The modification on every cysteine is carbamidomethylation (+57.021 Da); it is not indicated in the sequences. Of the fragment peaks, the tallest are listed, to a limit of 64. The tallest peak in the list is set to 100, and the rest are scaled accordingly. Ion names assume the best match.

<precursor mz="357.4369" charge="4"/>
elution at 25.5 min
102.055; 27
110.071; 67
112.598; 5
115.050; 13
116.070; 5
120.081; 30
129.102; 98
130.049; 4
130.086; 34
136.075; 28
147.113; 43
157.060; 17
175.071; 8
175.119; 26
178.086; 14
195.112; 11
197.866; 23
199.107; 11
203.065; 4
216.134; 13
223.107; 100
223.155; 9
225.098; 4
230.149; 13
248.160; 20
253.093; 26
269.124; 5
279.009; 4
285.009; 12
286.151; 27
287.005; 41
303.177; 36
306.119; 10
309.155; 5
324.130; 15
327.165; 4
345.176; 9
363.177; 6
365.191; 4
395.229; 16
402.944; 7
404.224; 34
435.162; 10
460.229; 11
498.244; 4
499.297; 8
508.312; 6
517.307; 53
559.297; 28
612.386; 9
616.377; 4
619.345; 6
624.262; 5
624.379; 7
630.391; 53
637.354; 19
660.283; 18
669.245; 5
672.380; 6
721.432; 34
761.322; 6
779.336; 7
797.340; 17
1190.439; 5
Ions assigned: 110.071 imm H | 517.307 y4 | 630.391 y5 | 303.177 y2 | 404.224 y3 | 102.055 imm E | 286.151 y2-NH3 | 175.119 y1 | 660.283 b6 | 797.340 b7 | 324.130 internal-ADH | 216.134 b2 | 199.107 b2-NH3 | 612.386 y5-H2O | 345.176 b3 | 499.297 y4-H2O | 779.336 b7-H2O | 327.165 b3-H2O
First choice: KSEEADHILTQR
Match probability: 99%
Calculated mass: 1425.7212 Da; Intensity explained: 36%; Bond coverage: 8 of 11; From protein: TMF_TATA_bd domain-containing protein (A0A3Q0KU06); Residues: 518-529; Taxon: Schistosoma mansoni; Neutral mass: 1425.718 Da

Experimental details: The material is from Schistosoma mansoni. Sample details: material: esophageal fragment of adult worm; time: adult, 45 days after mouse infection. Protein cleavage by trypsin. Mass spectrometer: Q Exactive HF.